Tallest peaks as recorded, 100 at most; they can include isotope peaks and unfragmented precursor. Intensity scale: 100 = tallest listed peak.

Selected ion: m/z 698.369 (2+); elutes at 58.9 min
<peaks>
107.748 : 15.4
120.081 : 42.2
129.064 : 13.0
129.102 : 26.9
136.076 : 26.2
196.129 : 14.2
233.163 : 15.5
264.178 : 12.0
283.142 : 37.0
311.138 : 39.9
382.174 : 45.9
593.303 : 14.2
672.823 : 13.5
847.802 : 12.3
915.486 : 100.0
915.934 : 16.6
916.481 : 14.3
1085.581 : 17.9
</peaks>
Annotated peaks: 915.486 (y9), 1085.581 (y11), 311.138 (b2), 382.174 (b3), 283.142 (a2), 120.081 (Imm-F), 136.076 (Imm-Y)
Putative IDs: {"FYAVPDSVIASAR": "90%"}
Monoisotopic mass: 1394.7194 Da | Bonds covered: 3 of 12 | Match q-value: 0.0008 | Measured neutral mass: 1394.723 Da | Order not shown by the fragments: F1-Y2, P5-R13

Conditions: The analysed material came from Aspergillus brasiliensis CBS 101740. Recorded for this sample: strain: CBS 101740; material: conidia; treatment: untreated control; dose: 0 J/cm2. Peptides were generated by digestion with trypsin. Source instrument: Q Exactive HF.